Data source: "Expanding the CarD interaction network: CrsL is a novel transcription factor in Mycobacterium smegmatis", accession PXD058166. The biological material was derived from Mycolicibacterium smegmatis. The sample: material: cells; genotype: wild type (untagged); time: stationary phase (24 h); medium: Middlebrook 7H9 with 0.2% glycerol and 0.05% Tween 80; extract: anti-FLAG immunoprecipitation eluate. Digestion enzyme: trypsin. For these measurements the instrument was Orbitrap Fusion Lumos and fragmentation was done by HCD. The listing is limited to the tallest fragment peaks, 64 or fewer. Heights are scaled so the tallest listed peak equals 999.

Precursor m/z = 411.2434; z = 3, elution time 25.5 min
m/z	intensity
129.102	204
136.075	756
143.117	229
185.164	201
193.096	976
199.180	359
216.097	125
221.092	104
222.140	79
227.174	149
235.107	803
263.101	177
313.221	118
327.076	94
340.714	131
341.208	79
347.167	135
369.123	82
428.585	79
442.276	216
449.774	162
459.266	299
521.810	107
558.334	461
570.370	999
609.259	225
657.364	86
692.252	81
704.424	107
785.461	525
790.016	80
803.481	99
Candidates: {"GYLLSQPGLRK": 0.90}
Mods: none
Elemental formula: C56H94N16O15
Theoretical neutral mass: 1230.7085 Da
Share of listed intensity explained: 53%
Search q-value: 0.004
Protein match: Galactofuranosyltransferase GlfT1 (glfT1, A0R5Z2)
Protein positions: 252-262
Stretches of unproven order: G1-Y2, S5-Q6, P7-K11
Peak annotations:
129.102  y(1)-H2O
136.075  Imm-Y
193.096  a(2)
199.180  int(LL-CO)
216.097  int(SQ)
221.092  b(2)
227.174  int(LL)
341.208  y(6)-NH3^2
449.774  y(8)^2
570.370  y(5)
785.461  y(7)